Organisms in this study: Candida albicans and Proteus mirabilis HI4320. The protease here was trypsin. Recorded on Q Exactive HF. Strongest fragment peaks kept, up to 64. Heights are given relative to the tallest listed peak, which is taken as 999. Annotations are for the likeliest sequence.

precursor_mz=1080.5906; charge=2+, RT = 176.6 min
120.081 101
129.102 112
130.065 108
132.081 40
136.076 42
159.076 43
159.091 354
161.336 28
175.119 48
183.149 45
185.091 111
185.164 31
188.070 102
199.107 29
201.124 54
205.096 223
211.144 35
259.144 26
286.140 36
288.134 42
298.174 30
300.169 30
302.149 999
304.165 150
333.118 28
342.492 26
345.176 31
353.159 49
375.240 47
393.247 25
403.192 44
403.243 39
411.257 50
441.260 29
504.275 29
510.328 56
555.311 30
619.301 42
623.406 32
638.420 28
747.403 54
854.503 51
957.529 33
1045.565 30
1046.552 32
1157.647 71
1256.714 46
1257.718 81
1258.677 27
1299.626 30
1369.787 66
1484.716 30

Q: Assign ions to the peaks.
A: imm F = 120.081, imm W = 159.091, internal PI-CO = 183.149, internal TP = 199.107, b2+ = 205.096, internal PI = 211.144, internal WT = 288.134, internal PIS = 298.174, internal IW = 300.169, y2+ = 302.149, b3+ = 304.165, internal TDK = 345.176, y3+ = 403.192, internal PISL = 411.257, b5+ = 504.275, b6+ = 619.301, internal PISLVI = 623.406, b7+ = 747.403, b9+ = 957.529, b11+ = 1157.647, b12+ = 1256.714, b13+ = 1369.787

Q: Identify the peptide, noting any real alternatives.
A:
1. FGVVTDKPISLVIWTTTPW | confident, 99%